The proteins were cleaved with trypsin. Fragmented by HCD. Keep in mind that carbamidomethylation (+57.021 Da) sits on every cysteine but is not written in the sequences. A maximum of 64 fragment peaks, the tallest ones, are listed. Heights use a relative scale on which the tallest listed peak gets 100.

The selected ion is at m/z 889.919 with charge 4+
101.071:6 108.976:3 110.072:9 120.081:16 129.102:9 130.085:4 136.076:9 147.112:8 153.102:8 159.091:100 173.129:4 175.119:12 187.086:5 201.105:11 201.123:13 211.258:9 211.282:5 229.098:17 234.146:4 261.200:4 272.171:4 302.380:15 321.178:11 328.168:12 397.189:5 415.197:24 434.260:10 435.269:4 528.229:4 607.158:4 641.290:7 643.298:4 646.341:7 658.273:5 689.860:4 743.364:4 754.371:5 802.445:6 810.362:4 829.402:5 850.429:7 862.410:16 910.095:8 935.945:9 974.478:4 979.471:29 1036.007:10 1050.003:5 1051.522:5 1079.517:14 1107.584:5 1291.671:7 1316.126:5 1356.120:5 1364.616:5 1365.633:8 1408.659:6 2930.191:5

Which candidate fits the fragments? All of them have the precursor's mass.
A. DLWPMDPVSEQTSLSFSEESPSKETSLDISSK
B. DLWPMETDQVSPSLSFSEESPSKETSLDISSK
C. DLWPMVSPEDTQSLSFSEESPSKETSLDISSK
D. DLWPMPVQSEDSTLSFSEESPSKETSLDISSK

Option: C; peptide: DLWPMVSPEDTQSLSFSEESPSKETSLDISSK. Counting the matched b and y ions gives 17 for A, 17 for B, 21 for C and 16 for D.

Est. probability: 99%
Peak identities: {"y1": 147.112, "y2": 234.146, "y3": 321.178, "y4": 434.260, "y8": 850.429, "y9": 979.471, "y10": 1107.584, "y12": 1291.671, "y12²⁺": 646.341, "y13²⁺": 689.860, "y14²⁺": 754.371, "y16²⁺": 862.410, "y17²⁺": 935.945, "y19²⁺": 1036.007, "y20²⁺": 1079.517, "y24²⁺": 1316.126, "y25²⁺": 1364.616, "y25³⁺": 910.095, "b3": 415.197, "b5": 643.298, "b7": 829.402, "y1-H2O": 129.102, "y1-NH3": 130.085, "y25-NH3²⁺": 1356.120, "b3-H2O": 397.189, "a2": 201.123, "int(PM-CO)": 201.105, "int(PM)": 229.098, "int(PMV)": 328.168, "int(PMVSPE)": 641.290, "int(PEDTQS)": 658.273, "Q immonium": 101.071, "F immonium": 120.081, "W immonium": 159.091, "y4 iso1": 435.269}